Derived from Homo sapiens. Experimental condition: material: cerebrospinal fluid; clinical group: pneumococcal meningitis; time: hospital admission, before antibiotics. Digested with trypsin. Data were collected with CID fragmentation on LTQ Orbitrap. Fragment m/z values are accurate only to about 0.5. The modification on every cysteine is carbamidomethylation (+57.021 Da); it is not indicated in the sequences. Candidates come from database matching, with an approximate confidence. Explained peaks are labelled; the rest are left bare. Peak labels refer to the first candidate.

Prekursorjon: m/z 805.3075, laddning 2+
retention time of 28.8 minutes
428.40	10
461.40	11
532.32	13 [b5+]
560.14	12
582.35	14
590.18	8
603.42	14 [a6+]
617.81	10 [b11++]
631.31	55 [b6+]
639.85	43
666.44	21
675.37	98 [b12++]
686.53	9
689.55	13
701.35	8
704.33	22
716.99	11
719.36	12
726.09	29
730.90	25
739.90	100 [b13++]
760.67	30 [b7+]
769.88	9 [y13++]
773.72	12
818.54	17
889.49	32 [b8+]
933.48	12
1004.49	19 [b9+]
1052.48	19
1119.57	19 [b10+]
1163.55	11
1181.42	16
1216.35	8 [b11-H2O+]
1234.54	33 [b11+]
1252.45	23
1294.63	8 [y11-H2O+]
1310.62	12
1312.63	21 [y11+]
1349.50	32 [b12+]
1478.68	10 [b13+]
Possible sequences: {"APEPHVEEDDDDEL": "99%"}
Mods: none
Elemental formula: C66H96N16O31
Monoisotopic mass: 1608.6427 Da
Share of listed intensity explained: 58%
Cleavages seen: 11 of 13
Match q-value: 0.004
Protein: Rho GDP-dissociation inhibitor 2 (ARHGDIB, P52566)
Position in protein: 5-18
Species: Homo sapiens
Neutral mass: 1608.600 Da
Peptide ends: one end was not made by the enzyme